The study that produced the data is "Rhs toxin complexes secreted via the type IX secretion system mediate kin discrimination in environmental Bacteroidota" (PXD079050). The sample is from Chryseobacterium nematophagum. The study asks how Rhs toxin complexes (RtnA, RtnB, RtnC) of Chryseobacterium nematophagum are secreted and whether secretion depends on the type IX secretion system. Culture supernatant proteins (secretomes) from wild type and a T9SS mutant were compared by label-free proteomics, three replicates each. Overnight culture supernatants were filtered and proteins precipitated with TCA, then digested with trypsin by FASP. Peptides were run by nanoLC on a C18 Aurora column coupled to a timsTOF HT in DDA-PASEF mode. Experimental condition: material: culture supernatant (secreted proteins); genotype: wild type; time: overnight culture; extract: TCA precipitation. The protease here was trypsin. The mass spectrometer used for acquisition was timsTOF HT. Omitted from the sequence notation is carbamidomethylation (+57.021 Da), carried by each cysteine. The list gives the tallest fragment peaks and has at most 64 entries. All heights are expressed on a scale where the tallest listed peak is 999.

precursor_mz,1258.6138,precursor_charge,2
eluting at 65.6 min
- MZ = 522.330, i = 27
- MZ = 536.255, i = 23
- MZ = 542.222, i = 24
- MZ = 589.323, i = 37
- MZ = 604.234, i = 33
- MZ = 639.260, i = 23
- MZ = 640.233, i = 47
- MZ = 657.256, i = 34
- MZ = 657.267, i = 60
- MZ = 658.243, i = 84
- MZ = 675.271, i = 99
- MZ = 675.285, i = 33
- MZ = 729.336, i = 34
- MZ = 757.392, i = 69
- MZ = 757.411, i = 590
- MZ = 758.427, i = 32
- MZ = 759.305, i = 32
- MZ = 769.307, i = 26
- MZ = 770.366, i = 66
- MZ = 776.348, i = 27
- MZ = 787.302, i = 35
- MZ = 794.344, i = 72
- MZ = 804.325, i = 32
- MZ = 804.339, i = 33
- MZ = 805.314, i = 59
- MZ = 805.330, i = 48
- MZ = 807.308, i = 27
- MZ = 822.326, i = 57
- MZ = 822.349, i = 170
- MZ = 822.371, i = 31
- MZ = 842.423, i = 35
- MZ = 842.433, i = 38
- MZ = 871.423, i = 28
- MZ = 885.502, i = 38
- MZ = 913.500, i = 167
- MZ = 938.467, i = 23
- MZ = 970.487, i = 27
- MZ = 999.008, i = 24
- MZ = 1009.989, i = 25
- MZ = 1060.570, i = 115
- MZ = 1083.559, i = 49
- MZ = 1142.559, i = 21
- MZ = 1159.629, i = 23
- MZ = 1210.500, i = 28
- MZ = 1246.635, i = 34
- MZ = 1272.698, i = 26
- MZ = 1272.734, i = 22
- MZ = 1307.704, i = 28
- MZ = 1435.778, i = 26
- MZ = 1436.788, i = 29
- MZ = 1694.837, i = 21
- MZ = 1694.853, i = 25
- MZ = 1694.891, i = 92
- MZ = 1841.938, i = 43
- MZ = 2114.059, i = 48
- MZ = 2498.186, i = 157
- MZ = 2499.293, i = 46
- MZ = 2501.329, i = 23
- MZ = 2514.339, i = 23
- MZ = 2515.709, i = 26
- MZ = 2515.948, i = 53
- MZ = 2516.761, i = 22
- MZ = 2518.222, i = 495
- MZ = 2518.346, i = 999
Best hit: SWENSAFPYQFVFGVPADDVIK, probable, 90%
PTMs: none; Calculated monoisotopic mass: 2515.2060 Da; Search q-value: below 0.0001; Order taken from the database: S1-E3, N4-S5, P8-Q10, G14-V15, P16-A17, D18-K22
Interpreted peaks:
m/z 589.323: y5
m/z 757.411: y7 +PA
m/z 913.500: y9 +GV
m/z 1060.570: y10 +F
m/z 1159.629: y11 +V
m/z 1694.891: y15
m/z 1841.938: y16 +F
m/z 2114.059: y19 +NSA
m/z 604.234: b5
m/z 675.271: b6 +A
m/z 822.349: b7 +F
m/z 1210.500: b10 +PYQ
m/z 657.267: b6-H2O
m/z 658.243: b6-NH3
m/z 804.325: b7-H2O
m/z 805.314: b7-NH3
m/z 794.344: a7